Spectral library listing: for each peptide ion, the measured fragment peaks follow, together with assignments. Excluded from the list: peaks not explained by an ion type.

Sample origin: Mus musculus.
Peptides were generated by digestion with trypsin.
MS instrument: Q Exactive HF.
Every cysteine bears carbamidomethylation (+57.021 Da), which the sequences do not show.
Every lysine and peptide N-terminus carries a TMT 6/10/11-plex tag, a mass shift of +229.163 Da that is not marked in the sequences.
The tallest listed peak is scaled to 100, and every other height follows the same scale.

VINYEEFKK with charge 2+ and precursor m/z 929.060
	228.135 | 1 internal-IN
	230.171 | 100 whole tag
	301.244 | 31 a1
	329.239 | 41 b1
	376.276 | 14 y1
	414.328 | 4 a2
	442.323 | 15 b2
	505.331 | 2 y4^2
	528.371 | 3 a3
	556.367 | 16 b3
	651.380 | 2 y6^2
	691.436 | 5 a4
	708.402 | 1 y7^2
	719.431 | 6 b4
	733.535 | 10 y2
	764.943 | 2 y8^2
	820.478 | 2 a5
	848.474 | 7 b5
	880.604 | 10 y3
	920.055 | 1 precursor-H2O^2
	920.548 | 3 precursor-NH3^2
	949.520 | 3 a6
	977.516 | 10 b6
	991.637 | 2 y4-H2O
	1009.647 | 8 y4
	1096.596 | 2 a7
	1120.681 | 1 y5-H2O
	1124.584 | 4 b7
	1138.690 | 6 y5
	1301.753 | 6 y6
	1398.766 | 2 y7-NH3
	1415.799 | 8 y7
	1481.841 | 3 b8
	1528.882 | 8 y8
P(correct): 0.99

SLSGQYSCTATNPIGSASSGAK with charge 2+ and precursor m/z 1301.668
	136.076 | 4 Imm-Y
	183.149 | 8 internal-PI-CO
	211.145 | 3 internal-PI
	216.098 | 2 internal-TN
	230.170 | 100 whole tag
	268.166 | 2 internal-PIG
	273.119 | 3 internal-SGQ
	289.208 | 14 a1
	317.202 | 45 b1
	355.198 | 2 internal-PIGS
	376.276 | 50 y1
	402.292 | 15 a2
	412.276 | 5 b2-H2O
	430.287 | 33 b2
	447.313 | 18 y2
	487.309 | 2 y3-NH3
	489.324 | 8 a3
	499.308 | 3 b3-H2O
	504.335 | 35 y3
	517.319 | 29 b3
	546.344 | 2 a4
	556.331 | 4 b4-H2O
	573.355 | 3 y4-H2O
	574.341 | 23 b4
	591.367 | 51 y4
	660.390 | 3 y5-H2O
	674.405 | 28 a5
	678.400 | 35 y5
	684.389 | 2 b5-H2O
	702.400 | 63 b5
	749.437 | 21 y6
	818.456 | 2 y7-H2O
	836.469 | 19 y7
	837.469 | 26 a6
	865.463 | 30 b6
	875.479 | 6 y8-H2O
	893.490 | 57 y8
	924.499 | 5 a7
	934.487 | 5 b7-H2O
	952.496 | 17 b7
	1006.577 | 6 y9
	1084.530 | 11 a8
	1085.626 | 3 y10-H2O
	1094.513 | 3 b8-H2O
	1095.517 | 3 b8-H2O M+1
	1103.628 | 52 y10
	1112.526 | 12 b8
	1185.577 | 6 a9
	1195.564 | 3 b9-H2O
	1196.564 | 4 b9-H2O M+1
	1200.646 | 3 y11-NH3
	1213.578 | 11 b9
	1217.672 | 8 y11
	1256.617 | 3 a10
	1266.599 | 3 b10-H2O
	1284.614 | 10 b10
	1318.713 | 5 y12
	1357.666 | 2 a11
	1367.649 | 3 b11-H2O
	1385.660 | 6 b11
	1386.664 | 7 b11 M+1
	1389.755 | 3 y13
	1471.701 | 2 a12
	1481.695 | 4 b12-H2O
	1482.682 | 4 b12-NH3
	1499.703 | 13 b12
	1500.705 | 14 b12 M+1
P(correct): 0.99

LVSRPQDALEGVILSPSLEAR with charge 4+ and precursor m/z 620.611
	102.056 | 4 Imm-E
	112.087 | 3 Imm-R-NH3
	157.097 | 7 internal-GV
	158.093 | 5 y1-NH3
	167.082 | 4 internal-SP-H2O
	173.129 | 4 internal-LS-CO
	175.119 | 19 y1
	185.092 | 8 internal-SP
	199.181 | 4 internal-IL-CO
	201.124 | 6 internal-LS
	227.175 | 1 internal-IL
	229.130 | 4 y2-NH3
	230.171 | 13 whole tag
	243.134 | 3 internal-LE
	246.156 | 20 y2
	254.114 | 3 internal-SPS-H2O
	272.124 | 3 internal-SPS
	280.166 | 3 internal-LSP-H2O
	298.176 | 2 internal-LSP
	315.260 | 2 a1
	336.688 | 9 y6^2
	341.146 | 2 internal-PQD
	343.255 | 5 b1
	375.199 | 3 y3
	427.219 | 3 internal-PSLE
	442.323 | 3 b2
	488.284 | 5 y4
	504.788 | 2 b7-NH3^2
	513.302 | 21 b7^2
	540.310 | 3 b8-NH3^2
	548.820 | 12 b8^2
	557.305 | 2 y5-H2O
	575.316 | 18 y5
	605.363 | 15 b9^2
	654.360 | 2 y6-H2O
	655.344 | 3 y6-NH3
	668.433 | 5 b4-NH3
	669.884 | 27 b10^2
	672.369 | 39 y6
	689.886 | 1 b11-NH3^2
	698.395 | 100 b11^2
	747.929 | 31 b12^2
	759.401 | 28 y7
	804.472 | 6 b13^2
	854.472 | 2 y8-H2O
	872.485 | 16 y8
	985.567 | 3 y9
	1079.609 | 2 b8-NH3
	1338.755 | 2 b10
	1395.781 | 9 b11
	1466.855 | 3 a12
	1494.858 | 2 b12
P(correct): 0.99

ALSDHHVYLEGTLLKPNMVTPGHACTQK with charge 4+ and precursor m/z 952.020
	110.072 | 100 Imm-H
	136.076 | 4 Imm-Y
	209.104 | 4 internal-HA
	209.140 | 6 internal-HV-CO
	212.103 | 3 internal-PN
	230.171 | 57 whole tag
	237.135 | 5 internal-HV
	275.125 | 5 internal-HH
	292.141 | 5 internal-PGH
	301.208 | 9 b1
	343.144 | 3 internal-PNM
	376.276 | 16 y1
	377.209 | 5 b5^2
	414.292 | 5 b2
	436.734 | 5 b6-H2O^2
	445.738 | 48 b6^2
	471.349 | 3 internal-LK
	486.265 | 4 b7-H2O^2
	487.260 | 7 y6^2
	495.273 | 23 b7^2
	504.335 | 10 y2
	564.296 | 8 y8^2
	576.804 | 15 b8^2
	605.383 | 12 y3
	616.352 | 67 b4
	633.346 | 5 b9^2
	697.869 | 6 b10^2
	725.416 | 12 a5
	735.403 | 6 b5-H2O
	753.411 | 75 b5
	765.414 | 23 y4
	767.899 | 7 b12-H2O^2
	836.452 | 23 y5
	862.476 | 3 a6
	890.472 | 10 b6
	973.513 | 5 y6
	989.535 | 6 b7
	1014.051 | 4 y14^2
	1030.534 | 6 y7
	1068.612 | 4 b15^2
	1127.585 | 26 y8
	1228.628 | 7 y9
	1669.843 | 9 y13
P(correct): 0.99